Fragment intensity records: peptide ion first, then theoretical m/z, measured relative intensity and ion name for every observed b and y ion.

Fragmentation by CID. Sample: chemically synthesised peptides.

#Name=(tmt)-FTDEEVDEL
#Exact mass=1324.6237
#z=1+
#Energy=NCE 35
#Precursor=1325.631
mass/charge	relative abundance	label
377.239	10	b1
478.286	30	b2
593.313	350	b3
722.356	160	b4
851.398	450	b5
950.467	270	b6
1065.494	1000	b7
1194.536	550	b8

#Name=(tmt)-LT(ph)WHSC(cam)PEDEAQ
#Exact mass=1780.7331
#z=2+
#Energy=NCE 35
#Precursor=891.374
mass/charge	relative abundance	label
343.254	90	b1
347.156	10	y3
462.183	30	y4
524.268	160	b2
547.738	60	b6 2+
591.226	20	y5
596.265	20	b7 2+
629.743	10	y10 2+
660.786	240	b8 2+
688.278	680	y6
710.348	120	b3
718.299	400	b9 2+
720.250	90	y11 2+
782.821	1000	b10 2+
818.339	590	b11 2+
847.406	400	b4
848.309	330	y7
934.439	40	b5
935.341	130	y8
1072.400	160	y9
1094.469	220	b6
1258.479	270	y10
1320.565	60	b8
1435.591	60	b9
1439.493	20	y11

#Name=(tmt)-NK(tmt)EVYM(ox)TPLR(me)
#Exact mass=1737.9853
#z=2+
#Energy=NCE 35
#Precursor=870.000
mass/charge	relative abundance	label
344.213	60	b1
399.271	310	y3
455.247	10	y7 2+
500.319	210	y4
546.826	40	b5 2+
620.344	100	b6 2+
647.354	60	y5
670.868	270	b7 2+
698.397	110	y9 2+
701.471	210	b2
719.394	70	b8 2+
775.936	410	b9 2+
810.418	680	y6
830.514	1000	b3
909.486	230	y7
929.582	400	b4
1038.529	190	y8
1092.645	240	b5
1239.681	220	b6
1340.728	390	b7
1395.787	80	y9
1550.865	130	b9

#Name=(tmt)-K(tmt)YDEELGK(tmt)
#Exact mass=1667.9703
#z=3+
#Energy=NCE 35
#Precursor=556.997
mass/charge	relative abundance	label
294.218	20	b1 2+
376.276	40	y1
433.263	70	b3 2+
433.297	1000	y2
497.784	120	b4 2+
541.782	10	y7 2+
546.381	100	y3
562.305	60	b5 2+
618.847	70	b6 2+
647.358	40	b7 2+
675.424	60	y4
804.466	210	y5
865.518	20	b3
919.493	10	y6
1082.557	10	y7

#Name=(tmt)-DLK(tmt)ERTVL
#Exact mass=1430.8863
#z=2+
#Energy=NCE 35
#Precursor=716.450
mass/charge	relative abundance	label
345.197	110	b1
458.281	20	b2
472.794	50	b4 2+
488.319	260	y4
544.355	1000	y7 2+
550.845	120	b5 2+
601.369	160	b6 2+
617.362	30	y5
650.903	170	b7 2+
815.539	40	b3
944.582	130	b4
974.620	40	y6
1087.704	120	y7

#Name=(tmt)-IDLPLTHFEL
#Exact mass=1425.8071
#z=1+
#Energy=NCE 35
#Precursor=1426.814
mass/charge	relative abundance	label
458.281	310	b2
545.272	60	y4
571.365	350	b3
646.320	90	y5
668.418	100	b4
759.404	20	y6
781.502	360	b5
856.456	460	y7
882.550	480	b6
969.540	610	y8
1019.609	530	b7
1084.567	180	y9
1166.677	600	b8
1295.720	1000	b9

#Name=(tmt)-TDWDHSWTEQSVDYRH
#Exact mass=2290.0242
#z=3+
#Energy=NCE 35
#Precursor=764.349
mass/charge	relative abundance	label
442.709	213	b5 2+
446.245	230	b2
475.241	705	y3
486.225	295	b6 2+
579.264	115	b7 2+
590.268	131	y4
629.788	148	b8 2+
632.324	33	b3
660.802	115	y10 2+
689.337	164	y5
694.309	443	b9 2+
704.318	164	y11 2+
747.351	557	b4
758.339	33	b10 2+
772.847	66	y12 2+
776.369	180	y6
801.855	180	b11 2+
851.389	33	b12 2+
884.410	262	b5
904.427	180	y7
908.902	1000	b13 2+
923.401	115	y14 2+
971.442	131	b6
980.914	16	y15 2+
990.434	180	b14 2+
1033.470	164	y8
1068.485	754	b15 2+
1134.517	246	y9
1157.521	49	b7
1258.569	16	b8
1320.597	98	y10
1387.612	16	b9
1407.629	16	y11

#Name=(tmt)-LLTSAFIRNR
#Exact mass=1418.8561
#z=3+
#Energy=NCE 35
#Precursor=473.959
mass/charge	relative abundance	label
175.119	167	y1
279.677	83	y4 2+
289.162	139	y2
343.254	222	b1
353.211	83	y5 2+
388.730	111	y6 2+
432.246	111	y7 2+
445.263	83	y3
456.338	306	b2
482.770	83	y8 2+
539.312	583	y9 2+
557.386	222	b3
558.347	139	y4
566.358	472	b8 2+
623.379	1000	b9 2+
644.418	389	b4
705.415	28	y5
715.455	556	b5
862.524	222	b6
863.485	83	y7
975.608	28	b7

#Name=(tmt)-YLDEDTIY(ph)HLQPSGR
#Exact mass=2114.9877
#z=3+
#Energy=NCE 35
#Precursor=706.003
mass/charge	relative abundance	label
232.140	30	y2
272.646	40	y5 2+
319.172	20	y3
329.188	20	y6 2+
393.234	30	b1
397.717	130	y7 2+
416.225	740	y4
506.318	60	b2
519.232	270	y8 2+
544.284	340	y5
575.774	90	y9 2+
621.345	360	b3
626.298	410	y10 2+
657.368	490	y6
683.811	230	y11 2+
730.321	530	b9 2+
748.332	110	y12 2+
750.387	130	b4
786.863	450	b10 2+
794.427	250	y7
805.846	30	y13 2+
850.892	1000	b11 2+
862.388	50	y14 2+
865.414	400	b5
899.419	110	b12 2+
942.935	70	b13 2+
966.462	190	b6
971.445	150	b14 2+
1037.456	170	y8
1079.546	130	b7
1150.541	30	y9
1251.588	40	y10
1322.575	140	b8

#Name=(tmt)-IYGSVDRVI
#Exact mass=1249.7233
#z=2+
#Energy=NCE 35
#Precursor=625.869
mass/charge	relative abundance	label
231.170	30	y2
343.254	270	b1
344.703	30	y6 2+
387.271	550	y3
502.298	50	y4
506.318	140	b2
510.787	1000	b7 2+
560.322	280	b8 2+
563.339	60	b3
601.367	30	y5
650.371	110	b4
688.399	40	y6
745.420	180	y7
749.440	200	b5
864.466	720	b6
908.484	530	y8

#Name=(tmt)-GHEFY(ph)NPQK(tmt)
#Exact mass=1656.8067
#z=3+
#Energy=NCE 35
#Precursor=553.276
mass/charge	relative abundance	label
252.671	10	y2 2+
277.150	40	b3 2+
287.192	10	b1
301.197	1000	y3 2+
350.684	90	b4 2+
358.219	110	y4 2+
376.276	510	y1
424.251	140	b2
472.199	500	b5 2+
479.733	40	y5 2+
504.334	440	y2
529.221	860	b6 2+
577.747	100	b7 2+
601.387	840	y3
617.789	30	y7 2+
641.776	210	b8 2+
686.318	10	y8 2+
700.362	80	b4
715.430	130	y4
943.391	80	b5
958.460	30	y5
1057.434	390	b6